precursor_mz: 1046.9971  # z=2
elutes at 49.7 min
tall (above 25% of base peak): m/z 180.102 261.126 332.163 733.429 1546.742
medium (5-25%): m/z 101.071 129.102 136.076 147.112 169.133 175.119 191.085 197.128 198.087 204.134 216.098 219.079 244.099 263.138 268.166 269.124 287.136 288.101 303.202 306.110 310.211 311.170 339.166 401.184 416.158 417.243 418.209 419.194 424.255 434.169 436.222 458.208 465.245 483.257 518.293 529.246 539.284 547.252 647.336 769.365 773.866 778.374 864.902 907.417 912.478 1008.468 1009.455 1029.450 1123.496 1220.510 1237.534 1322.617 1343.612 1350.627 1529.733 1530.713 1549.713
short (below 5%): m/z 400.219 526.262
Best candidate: IM(ox)ASQPVINDTEMETNVGK
Confidence: 99%
PTMs: oxidation on M2
Formula: C86H145N23O33S2
Theoretical neutral mass: 2091.9817 Da
Intensity explained: 64%
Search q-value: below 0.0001
Precursor neutral mass: 2091.980 Da
Order not shown by the fragments: I1-M2, P6-V7
Peak assignments: 101.07 imm. Q, 129.10 y1-H2O, 147.11 y1, 191.09 internal M(ox)A-CO, 197.13 b2-CH4SO, 198.09 internal SQ-H2O, 204.13 y2, 216.10 internal SQ, 219.08 internal M(ox)A, 261.13 b2, 268.17 b3-CH4SO, 269.12 internal ASQ-H2O, 287.14 internal ASQ, 288.10 internal M(ox)AS-H2O, 303.20 y3, 306.11 internal M(ox)AS, 310.21 internal PVI, 332.16 b3, 400.22 y4-NH3, 401.18 b4-H2O, 417.24 y4, 419.19 b4, 424.26 internal PVIN, 434.17 internal M(ox)ASQ, 483.26 b5-CH4SO, 518.29 y5, 529.25 b5-H2O, 539.28 internal PVIND, 547.25 b5, 647.34 y6, 773.87 y14++, 778.37 y7, 907.42 y8, 1008.47 y9, 1123.50 y10, 1220.51 y11-NH3, 1237.53 y11, 1350.63 y12, 1546.74 y14

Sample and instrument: The biological material was derived from Drosophila melanogaster. Protein digestion was performed with trypsin. The instrument was Q Exactive, and the fragmentation method was HCD.